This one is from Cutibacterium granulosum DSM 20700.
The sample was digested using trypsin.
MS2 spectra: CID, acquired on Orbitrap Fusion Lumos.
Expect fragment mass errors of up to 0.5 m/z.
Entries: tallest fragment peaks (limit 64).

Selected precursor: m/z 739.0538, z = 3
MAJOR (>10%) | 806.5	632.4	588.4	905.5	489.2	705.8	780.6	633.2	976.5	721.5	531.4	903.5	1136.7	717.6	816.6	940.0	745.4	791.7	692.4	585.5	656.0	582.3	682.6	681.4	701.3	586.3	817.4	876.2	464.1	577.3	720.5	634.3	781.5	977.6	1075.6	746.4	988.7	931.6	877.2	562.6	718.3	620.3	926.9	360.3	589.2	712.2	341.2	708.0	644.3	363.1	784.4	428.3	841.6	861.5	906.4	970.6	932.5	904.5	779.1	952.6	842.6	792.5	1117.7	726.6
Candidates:
- ALKDQGADLEVVAVNDLTDTK, probability 0.90
Molecular formula: C94H159N25O36 | Error: +0.7 ppm | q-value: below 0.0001 | Protein: Glyceraldehyde-3-phosphate dehydrogenase (H641_06730, U1EWK7) | Location: 20-40 | Organism: Cutibacterium granulosum | Stretches of unproven order: A1-D4, Q5-V11, D19-K21
Matched peaks: 363.1 (y3), 464.1 (y4), 577.3 (y5), 692.4 (y6), 806.5 (y7), 905.5 (y8), 976.5 (y9), 1075.6 (y10), 428.3 (b4), 620.3 (b12^2+), 656.0 (b13^2+), 705.8 (b14^2+), 926.9 (b18^2+), 906.4 (y8 iso1), 977.6 (y9 iso1)